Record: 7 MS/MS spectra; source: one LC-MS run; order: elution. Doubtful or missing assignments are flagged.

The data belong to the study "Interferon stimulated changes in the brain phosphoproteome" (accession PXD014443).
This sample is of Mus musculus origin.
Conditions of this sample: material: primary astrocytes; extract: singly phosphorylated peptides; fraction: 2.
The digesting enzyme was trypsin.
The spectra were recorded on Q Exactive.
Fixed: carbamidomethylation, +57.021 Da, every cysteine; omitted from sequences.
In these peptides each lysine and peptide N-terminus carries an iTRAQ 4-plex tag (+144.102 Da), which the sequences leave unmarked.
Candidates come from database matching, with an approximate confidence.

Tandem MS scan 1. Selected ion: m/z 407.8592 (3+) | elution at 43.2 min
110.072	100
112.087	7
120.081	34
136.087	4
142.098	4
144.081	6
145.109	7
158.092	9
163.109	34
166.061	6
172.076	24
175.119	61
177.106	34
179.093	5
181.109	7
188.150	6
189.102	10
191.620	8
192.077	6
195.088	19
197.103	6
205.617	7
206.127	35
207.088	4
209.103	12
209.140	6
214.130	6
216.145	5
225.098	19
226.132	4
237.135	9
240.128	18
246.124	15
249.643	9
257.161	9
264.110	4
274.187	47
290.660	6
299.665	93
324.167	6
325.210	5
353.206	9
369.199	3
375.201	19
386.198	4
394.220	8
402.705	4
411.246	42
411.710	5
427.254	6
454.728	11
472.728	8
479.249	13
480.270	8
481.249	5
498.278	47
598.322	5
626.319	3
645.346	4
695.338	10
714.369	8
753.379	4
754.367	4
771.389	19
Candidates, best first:
- AHGS[Phospho]FSHVR (high, 99%)
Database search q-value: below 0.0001
Protein: EH domain-binding protein 1-like protein 1 (Ehbp1l1, Q99MS7)
Protein positions: 1457-1465
Taxon: Mus musculus
Peak annotations: y1 = 175.12; y2 = 274.19; y3 = 411.25; y3++ = 206.13; y4 = 498.28; y4++ = 249.64; y5 = 645.35; b1 = 216.15; b2 = 353.21; b2++ = 177.11; b3++ = 205.62; y1-NH3 = 158.09; y2-NH3 = 257.16; y3-NH3 = 394.22; y4-H2O = 480.27; y4-NH3 = 481.25; y6-H3PO4 = 714.37; y7-H3PO4 = 771.39; y7-H3PO4++ = 386.20; y8-H3PO4++ = 454.73; b4-H3PO4 = 479.25; b4-H3PO4++ = 240.13; b5-H3PO4 = 626.32; a1 = 188.15; a2 = 325.21; parent-H3PO4+++ = 375.20; internal HG = 195.09; internal SH-CO = 197.10; internal SH-H2O = 207.09; internal HV-CO = 209.14; internal SH = 225.10; internal HV = 237.14; internal SHV = 324.17; imm H = 110.07; imm R-NH3 = 112.09; imm F = 120.08; whole tag = 145.11

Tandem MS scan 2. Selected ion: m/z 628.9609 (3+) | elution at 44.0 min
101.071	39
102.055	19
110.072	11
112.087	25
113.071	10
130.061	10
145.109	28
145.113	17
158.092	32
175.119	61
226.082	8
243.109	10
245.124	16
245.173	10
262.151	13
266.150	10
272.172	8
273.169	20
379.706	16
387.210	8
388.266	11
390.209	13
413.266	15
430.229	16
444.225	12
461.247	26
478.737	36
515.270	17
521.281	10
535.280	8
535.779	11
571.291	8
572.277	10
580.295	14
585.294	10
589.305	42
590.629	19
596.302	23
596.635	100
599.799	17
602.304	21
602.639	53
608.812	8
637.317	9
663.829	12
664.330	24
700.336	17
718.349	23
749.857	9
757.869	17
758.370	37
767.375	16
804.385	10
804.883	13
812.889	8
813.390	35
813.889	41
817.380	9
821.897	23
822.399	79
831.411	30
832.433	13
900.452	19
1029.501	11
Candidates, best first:
- QNQSRES[Phospho]LEQAQSR (high, 98%)
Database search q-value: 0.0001
Protein: Rap guanine nucleotide exchange factor 2 (Rapgef2, Q8CHG7)
Protein positions: 1309-1322
Taxon: Mus musculus
Peak annotations: y1 = 175.12; y2 = 262.15; y3 = 390.21; y4 = 461.25; y5 = 589.31; y6 = 718.35; b1 = 273.17; b2 = 387.21; b3 = 515.27; b4 = 602.30; b5++ = 379.71; b6++ = 444.23; y1-NH3 = 158.09; y2-NH3 = 245.12; y5-H2O = 571.29; y5-NH3 = 572.28; y6-H2O = 700.34; y8-H3PO4 = 900.45; y9-H3PO4 = 1029.50; y13-H3PO4++ = 757.87; b7-H3PO4++ = 478.74; b8-H3PO4++ = 535.28; b9-H3PO4++ = 599.80; b10-H3PO4++ = 663.83; a1 = 245.17; parent-H3PO4+++ = 596.30; imm Q = 101.07; imm E = 102.06; imm R-NH3 = 112.09; whole tag = 145.11

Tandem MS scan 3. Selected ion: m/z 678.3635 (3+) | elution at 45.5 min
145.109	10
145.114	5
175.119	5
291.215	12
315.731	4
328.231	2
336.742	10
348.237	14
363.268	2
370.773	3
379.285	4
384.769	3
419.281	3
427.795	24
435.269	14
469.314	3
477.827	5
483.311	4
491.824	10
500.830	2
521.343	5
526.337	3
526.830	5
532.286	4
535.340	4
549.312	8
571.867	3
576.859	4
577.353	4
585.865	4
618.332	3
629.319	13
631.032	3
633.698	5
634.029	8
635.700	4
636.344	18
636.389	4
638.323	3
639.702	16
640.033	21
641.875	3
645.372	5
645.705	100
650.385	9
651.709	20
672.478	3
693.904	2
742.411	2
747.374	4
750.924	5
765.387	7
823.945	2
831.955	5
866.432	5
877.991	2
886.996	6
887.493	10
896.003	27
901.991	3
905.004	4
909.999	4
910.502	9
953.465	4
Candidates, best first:
- VKRLS[Phospho]QSTESNSGK (high, 98%)
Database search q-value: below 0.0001
Protein: DENN domain-containing protein 2A (Dennd2a, Q8C4S8)
Protein positions: 493-506
Taxon: Mus musculus
Peak annotations: y1 = 291.22; y2 = 348.24; y3 = 435.27; y4 = 549.31; y5 = 636.34; y6 = 765.39; y7 = 866.43; y8 = 953.47; b3 = 672.48; b3++ = 336.74; y4-NH3 = 532.29; y5-H2O = 618.33; y6-H2O = 747.37; b3-NH3++ = 328.23; b4-NH3++ = 384.77; b5-H3PO4++ = 427.80; b6-H3PO4++ = 491.82; b7-H3PO4++ = 535.34; b8-H3PO4++ = 585.87; b9-H3PO4++ = 650.39; b10-H3PO4++ = 693.90; b11-H3PO4++ = 750.92; parent-H3PO4+++ = 645.71; whole tag = 145.11

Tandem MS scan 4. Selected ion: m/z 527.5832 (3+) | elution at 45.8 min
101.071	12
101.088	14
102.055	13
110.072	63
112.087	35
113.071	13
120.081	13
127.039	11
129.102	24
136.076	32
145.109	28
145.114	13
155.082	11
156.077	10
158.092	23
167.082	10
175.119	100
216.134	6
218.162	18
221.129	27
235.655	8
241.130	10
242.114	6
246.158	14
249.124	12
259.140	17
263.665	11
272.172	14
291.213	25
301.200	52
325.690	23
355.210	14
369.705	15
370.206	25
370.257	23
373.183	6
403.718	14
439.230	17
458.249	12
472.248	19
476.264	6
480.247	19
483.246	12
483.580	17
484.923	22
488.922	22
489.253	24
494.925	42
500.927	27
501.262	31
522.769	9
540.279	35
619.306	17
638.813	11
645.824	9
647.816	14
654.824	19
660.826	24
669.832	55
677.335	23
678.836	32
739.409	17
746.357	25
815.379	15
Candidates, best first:
- TFTRSS[Phospho]HTYTR (medium, 65%)
- TFTRS[Phospho]SHTYTR (very low, 25%)
- TFT[Phospho]RSSHTYTR (very low, 5%)
The site of the modification is ambiguous.
Protein: Filamin-C (Flnc, Q8VHX6)
Protein positions: 2178-2188
Taxon: Mus musculus
Peak annotations, taking the likeliest candidate: y1 = 175.12; y3 = 439.23; y4 = 540.28; y5 = 677.34; b1 = 246.16; b4++ = 325.69; y1-NH3 = 158.09; y2-NH3 = 259.14; y6-H3PO4 = 746.36; y10-H3PO4++ = 619.31; b3-H2O = 476.26; b6-H3PO4++ = 403.72; b7-H3PO4++ = 472.25; b8-H3PO4++ = 522.77; b10-H3PO4++ = 654.82; a1 = 218.16; parent-H3PO4+++ = 494.93; imm H = 110.07; imm R-NH3 = 112.09; imm F = 120.08; imm Y = 136.08; whole tag = 145.11

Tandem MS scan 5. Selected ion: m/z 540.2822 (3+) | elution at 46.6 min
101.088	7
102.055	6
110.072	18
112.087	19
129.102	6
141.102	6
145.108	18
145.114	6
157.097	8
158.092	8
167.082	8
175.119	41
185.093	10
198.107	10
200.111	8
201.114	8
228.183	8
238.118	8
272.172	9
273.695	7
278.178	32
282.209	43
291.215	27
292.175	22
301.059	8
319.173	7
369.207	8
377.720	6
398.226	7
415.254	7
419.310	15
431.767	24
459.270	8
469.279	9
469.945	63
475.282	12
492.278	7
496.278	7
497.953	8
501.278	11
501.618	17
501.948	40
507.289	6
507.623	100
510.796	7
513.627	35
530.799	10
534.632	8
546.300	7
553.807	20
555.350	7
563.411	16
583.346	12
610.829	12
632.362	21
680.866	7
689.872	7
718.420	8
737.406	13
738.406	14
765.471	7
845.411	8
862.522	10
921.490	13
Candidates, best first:
- RNPAPSPRLS[Phospho]GSR (medium, 75%)
- RNPAPSPRLSGS[Phospho]R (very low, 20%)
The site of the modification is ambiguous.
Protein: Pleckstrin homology domain-containing family G member 2 (Plekhg2, Q6KAU7)
Protein positions: 460-472
Taxon: Mus musculus
Peak annotations, taking the likeliest candidate: y1 = 175.12; y3 = 319.17; b2 = 415.25; b4 = 583.35; b4++ = 292.18; b8++ = 510.80; y1-NH3 = 158.09; y5-H3PO4 = 501.28; y7-H3PO4++ = 377.72; y11-H3PO4++ = 553.81; y12-H3PO4++ = 610.83; b2-NH3 = 398.23; a4 = 555.35; parent-H3PO4+++ = 507.62; imm R-NH3 = 112.09; whole tag = 145.11

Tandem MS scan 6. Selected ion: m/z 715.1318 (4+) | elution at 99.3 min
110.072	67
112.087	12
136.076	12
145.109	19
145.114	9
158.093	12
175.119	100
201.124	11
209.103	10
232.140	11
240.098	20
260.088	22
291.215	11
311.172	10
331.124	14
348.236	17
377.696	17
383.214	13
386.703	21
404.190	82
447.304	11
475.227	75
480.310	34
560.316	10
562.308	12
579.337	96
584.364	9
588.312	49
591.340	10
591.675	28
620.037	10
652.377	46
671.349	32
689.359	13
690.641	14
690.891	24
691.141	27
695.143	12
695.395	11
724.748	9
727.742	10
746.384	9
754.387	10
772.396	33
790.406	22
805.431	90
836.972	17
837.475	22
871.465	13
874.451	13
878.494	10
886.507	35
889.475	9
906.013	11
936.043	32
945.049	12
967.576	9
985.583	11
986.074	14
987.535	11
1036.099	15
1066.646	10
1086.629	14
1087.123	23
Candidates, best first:
- SGDALTTVVVKQERLS[Phospho]PEPVAHR (high, 99%)
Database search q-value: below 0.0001
Protein: Smad nuclear-interacting protein 1 (Snip1, Q8BIZ6)
Protein positions: 18-40
Taxon: Mus musculus
Peak annotations: y1 = 175.12; y3 = 383.21; y5 = 579.34; y7 = 805.43; b1 = 232.14; b3 = 404.19; b4 = 475.23; b5 = 588.31; b6 = 689.36; b7 = 790.41; b8 = 889.48; b14+++ = 591.68; y1-NH3 = 158.09; y5-NH3 = 562.31; y8-H3PO4 = 874.45; y9-H3PO4 = 987.54; y13-H3PO4++ = 836.97; y14-H3PO4++ = 886.51; y15-H3PO4++ = 936.04; y16-H3PO4++ = 985.58; y17-H3PO4++ = 1036.10; y18-H3PO4++ = 1086.63; b6-H2O = 671.35; b7-H2O = 772.40; b8-H2O = 871.47; b14-NH3++ = 878.49; a5 = 560.32; parent-H3PO4++++ = 690.64; internal TV = 201.12; internal AH = 209.10; imm H = 110.07; imm R-NH3 = 112.09; whole tag = 145.11; parent-H3PO4++++ isotope = 690.89; parent-H3PO4++++ 2nd isotope = 691.14; y13-H3PO4++ isotope = 837.48; y18-H3PO4++ isotope = 1087.12

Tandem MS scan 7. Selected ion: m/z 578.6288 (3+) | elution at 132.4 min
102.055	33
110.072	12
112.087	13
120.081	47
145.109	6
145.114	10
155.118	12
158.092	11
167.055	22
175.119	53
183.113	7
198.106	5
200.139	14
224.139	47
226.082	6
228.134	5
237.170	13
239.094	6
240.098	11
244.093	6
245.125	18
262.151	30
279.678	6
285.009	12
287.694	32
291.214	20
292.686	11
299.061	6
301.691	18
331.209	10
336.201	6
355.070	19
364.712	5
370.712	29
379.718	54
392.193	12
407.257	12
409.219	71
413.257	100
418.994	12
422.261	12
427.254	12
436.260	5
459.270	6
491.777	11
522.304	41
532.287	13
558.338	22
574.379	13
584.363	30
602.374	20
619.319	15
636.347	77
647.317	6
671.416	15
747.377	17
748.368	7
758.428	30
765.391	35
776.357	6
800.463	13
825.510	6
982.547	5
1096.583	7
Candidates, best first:
- RSLTS[Phospho]SLENIFSR (medium, 80%)
- RSLTSS[Phospho]LENIFSR (very low, 15%)
The site of the modification is ambiguous.
Protein: TBC1 domain family member 4 (Tbc1d4, Q8BYJ6)
Protein positions: 572-584
Taxon: Mus musculus
Peak annotations, taking the likeliest candidate: y1 = 175.12; y2 = 262.15; y3 = 409.22; y4 = 522.30; y5 = 636.35; y6 = 765.39; b4 = 602.37; b4++ = 301.69; y1-NH3 = 158.09; y2-NH3 = 245.13; y3-NH3 = 392.19; y5-NH3 = 619.32; y6-H2O = 747.38; y6-NH3 = 748.37; b4-H2O = 584.36; b4-H2O++ = 292.69; b5-H3PO4++ = 336.20; b6-H3PO4 = 758.43; b6-H3PO4++ = 379.72; b7-H3PO4++ = 436.26; a4 = 574.38; internal NI-CO = 200.14; internal EN-H2O = 226.08; internal NI = 228.13; internal EN = 244.09; imm E = 102.06; imm R-NH3 = 112.09; imm F = 120.08; whole tag = 145.11